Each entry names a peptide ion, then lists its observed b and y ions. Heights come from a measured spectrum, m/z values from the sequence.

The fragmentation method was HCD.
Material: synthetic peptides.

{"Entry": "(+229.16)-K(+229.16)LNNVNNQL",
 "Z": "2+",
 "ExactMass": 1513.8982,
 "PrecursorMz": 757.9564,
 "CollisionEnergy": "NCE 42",
 "x": [132.1019,260.1605,464.8026,514.3369,571.3583,587.4281,628.3798,692.4091,700.5121,814.5551,928.5980,1027.6664,1141.7094,1255.7523],
 "I": [3.0,3.0,100.0,25.0,38.0,24.0,26.0,2.0,5.0,9.0,23.0,4.0,5.0,2.0],
 "assignment": ["y(1)","y(2)","b(4)^2","b(5)^2","b(6)^2","b(1)","b(7)^2","b(8)^2","b(2)","b(3)","b(4)","b(5)","b(6)","b(7)"]}

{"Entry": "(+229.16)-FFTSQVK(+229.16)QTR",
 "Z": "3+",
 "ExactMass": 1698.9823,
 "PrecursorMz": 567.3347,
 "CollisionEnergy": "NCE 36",
 "x": [175.1190,276.1666,377.2386,381.2452,404.2252,430.7794,494.8087,524.3070,538.3247,588.8485,625.3547,648.8895,662.3828,712.3867,712.9188,761.4831,763.4426,840.4453,860.5515,939.5137,988.6101,1075.6421,1176.6898,1323.7582],
 "I": [80.0,12.0,57.0,8.0,12.0,6.0,7.0,39.0,18.0,30.0,39.0,75.0,100.0,32.0,44.0,15.0,65.0,41.0,8.0,16.0,6.0,16.0,18.0,11.0],
 "assignment": ["y(1)","y(2)","b(1)","y(4)^2","y(3)","y(5)^2","y(6)^2","b(2)","y(7)^2","y(8)^2","b(3)","b(7)^2","y(9)^2","b(4)","b(8)^2","y(4)","b(9)^2","b(5)","y(5)","b(6)","y(6)","y(7)","y(8)","y(9)"]}

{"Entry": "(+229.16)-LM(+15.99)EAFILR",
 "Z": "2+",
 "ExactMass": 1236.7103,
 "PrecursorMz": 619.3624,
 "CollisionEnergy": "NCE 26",
 "x": [175.1190,288.2030,343.2543,401.2871,490.2897,690.3694,748.4352,837.4378,895.4706,950.5219,1063.6060],
 "I": [100.0,5.0,36.0,8.0,8.0,11.0,6.0,40.0,26.0,51.0,63.0],
 "assignment": ["y(1)","y(2)","b(1)","y(3)","b(2)","b(4)","y(6)","b(5)","y(7)","b(6)","b(7)"]}